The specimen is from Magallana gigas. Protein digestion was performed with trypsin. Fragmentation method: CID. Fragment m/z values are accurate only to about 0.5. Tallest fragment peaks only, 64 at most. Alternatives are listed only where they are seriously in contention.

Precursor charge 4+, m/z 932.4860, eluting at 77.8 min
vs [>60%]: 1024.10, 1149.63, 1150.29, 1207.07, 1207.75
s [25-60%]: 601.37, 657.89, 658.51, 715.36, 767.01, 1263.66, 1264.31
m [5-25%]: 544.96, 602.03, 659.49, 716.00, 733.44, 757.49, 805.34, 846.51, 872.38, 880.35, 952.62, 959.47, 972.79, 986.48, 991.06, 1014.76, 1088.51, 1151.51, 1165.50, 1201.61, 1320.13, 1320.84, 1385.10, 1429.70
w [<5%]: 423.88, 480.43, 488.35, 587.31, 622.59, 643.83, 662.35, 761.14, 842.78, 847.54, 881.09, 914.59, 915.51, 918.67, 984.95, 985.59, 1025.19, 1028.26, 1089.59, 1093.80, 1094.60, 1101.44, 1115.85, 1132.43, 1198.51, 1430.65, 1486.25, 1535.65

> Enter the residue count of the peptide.
34 residues long.

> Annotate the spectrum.
* 658.51 = y(6)
* 757.49 = y(7)
* 872.38 = y(8)
* 985.59 = y(9)
* 880.35 = y(15)++
* 972.79 = y(17)++
* 1101.44 = y(19)++
* 1149.63 = y(20)++
* 767.01 = y(20)+++
* 1207.07 = y(21)++
* 1263.66 = y(22)++
* 1320.13 = y(23)++
* 1385.10 = y(24)++
* 662.35 = b(7)
* 733.44 = b(8)
* 846.51 = b(9)
* 423.88 = b(9)++
* 959.47 = b(10)
* 480.43 = b(10)++
* 1088.51 = b(11)
* 544.96 = b(11)++
* 1201.61 = b(12)
* 601.37 = b(12)++
* 657.89 = b(13)++
* 1429.70 = b(14)
* 991.06 = b(27)+++
* 1024.10 = b(28)+++
* 1165.50 = b(32)+++
* 715.36 = b(14)++ or b(8)-H2O
* 659.49 = y(6) isotope
* 847.54 = b(9) isotope
* 1089.59 = b(11) isotope
* 1430.65 = b(14) isotope

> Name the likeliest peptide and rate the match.
LHGDPAAALLELLDPEQNANFLDHFLDVPIDVSK
Reliability: 99%

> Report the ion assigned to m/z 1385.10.
m/z 1385.10 is assigned as y(24)++, that is, the last 24 residues (ELLDPEQNANFLDHFLDVPIDVSK), charge 2+.

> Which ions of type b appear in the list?
b7, b8, b9, b10, b11, b12, b13, b14, b27, b28 and b32.

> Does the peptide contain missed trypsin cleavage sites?
No, none.

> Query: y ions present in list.
y6, y7, y8, y9, y15, y17, y19, y20, y21, y22, y23 and y24.